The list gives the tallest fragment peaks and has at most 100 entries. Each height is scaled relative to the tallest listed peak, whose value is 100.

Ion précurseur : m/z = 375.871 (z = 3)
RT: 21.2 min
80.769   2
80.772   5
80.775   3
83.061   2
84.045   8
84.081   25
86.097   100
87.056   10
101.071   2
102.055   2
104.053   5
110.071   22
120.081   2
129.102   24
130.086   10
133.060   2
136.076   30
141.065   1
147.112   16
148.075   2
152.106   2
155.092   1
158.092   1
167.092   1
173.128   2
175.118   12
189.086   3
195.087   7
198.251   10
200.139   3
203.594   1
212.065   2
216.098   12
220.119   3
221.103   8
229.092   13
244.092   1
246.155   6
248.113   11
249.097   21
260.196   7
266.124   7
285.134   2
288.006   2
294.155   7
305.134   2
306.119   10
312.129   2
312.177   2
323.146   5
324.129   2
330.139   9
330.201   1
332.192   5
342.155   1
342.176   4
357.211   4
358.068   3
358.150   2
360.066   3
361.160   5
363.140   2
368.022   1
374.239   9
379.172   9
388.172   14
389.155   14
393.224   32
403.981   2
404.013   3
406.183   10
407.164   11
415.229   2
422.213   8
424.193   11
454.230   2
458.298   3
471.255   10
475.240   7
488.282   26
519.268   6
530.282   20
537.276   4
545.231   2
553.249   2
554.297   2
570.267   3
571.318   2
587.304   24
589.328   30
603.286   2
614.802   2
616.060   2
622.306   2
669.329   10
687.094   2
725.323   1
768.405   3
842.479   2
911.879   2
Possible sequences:
* QHGTLTNNIK, probability 0.99
Mods: none
Molecular formula: C47H80N16O16
Intensity explained: 62%
Bond coverage: 8 of 9
Observed mass: 1124.591 Da
Stretches of unproven order: Q1-H2
Fragment matches:
147.11  y1
260.20  y2
374.24  y3
488.28  y4
589.33  y5
266.12  b2
323.15  b3
424.19  b4
537.28  b5
129.10  y1-H2O
130.09  y1-NH3
357.21  y3-NH3
471.26  y4-NH3
571.32  y5-H2O
393.22  y7-H2O²⁺
248.11  b2-H2O
249.10  b2-NH3
305.13  b3-H2O
306.12  b3-NH3
406.18  b4-H2O
407.16  b4-NH3
203.59  b4-H2O²⁺
519.27  b5-H2O
101.07  a1
167.09  internal-HG-CO
195.09  internal-HG
216.10  internal-TN
229.09  internal-NN
312.13  internal-TNN-H2O
330.14  internal-TNN
342.18  internal-NNI
84.05  immonium Q-NH3
84.08  immonium K-NH3
86.10  immonium L/I
87.06  immonium N
110.07  immonium H

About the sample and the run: Species: Schistosoma mansoni. Experimental condition: material: esophageal fragment of adult worm; time: adult, 45 days after mouse infection. Protease for the digest: trypsin. Data acquired on Q Exactive HF.